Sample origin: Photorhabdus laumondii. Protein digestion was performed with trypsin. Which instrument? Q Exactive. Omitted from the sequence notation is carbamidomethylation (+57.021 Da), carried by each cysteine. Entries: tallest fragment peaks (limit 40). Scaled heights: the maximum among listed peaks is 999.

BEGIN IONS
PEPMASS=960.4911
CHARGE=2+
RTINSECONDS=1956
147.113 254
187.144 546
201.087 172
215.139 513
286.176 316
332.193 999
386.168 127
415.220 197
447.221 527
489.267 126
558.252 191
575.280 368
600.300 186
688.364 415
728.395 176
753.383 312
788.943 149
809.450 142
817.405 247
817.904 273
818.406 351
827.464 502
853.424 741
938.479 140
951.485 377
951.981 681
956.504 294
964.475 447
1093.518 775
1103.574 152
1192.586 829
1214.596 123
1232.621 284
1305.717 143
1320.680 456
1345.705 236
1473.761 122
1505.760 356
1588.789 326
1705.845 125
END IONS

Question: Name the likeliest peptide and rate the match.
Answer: TLAEGQKVEFEIQDGQK [confident]

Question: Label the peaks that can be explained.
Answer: 147.113 [y(1)], 187.144 [a(2)], 201.087 [AE internal], 215.139 [b(2)], 286.176 [b(3)], 332.193 [y(3)], 386.168 [AEGQ internal], 415.220 [b(4)], 447.221 [y(4)], 558.252 [y(5)-NH3], 575.280 [y(5)], 600.300 [b(6)], 688.364 [y(6)], 728.395 [b(7)], 753.383 [y(13)^2], 809.450 [b(8)-H2O], 817.405 [y(7)], 817.904 [y(14)^2], 818.406 [y(14)^2 M+1], 827.464 [b(8)], 853.424 [y(15)^2], 951.485 [parent-H2O^2], 951.981 [parent-NH3^2], 956.504 [b(9)], 964.475 [y(8)], 1093.518 [y(9)], 1103.574 [b(10)], 1192.586 [y(10)], 1232.621 [b(11)], 1320.680 [y(11)], 1345.705 [b(12)], 1473.761 [b(13)], 1505.760 [y(13)], 1588.789 [b(14)], 1705.845 [y(15)]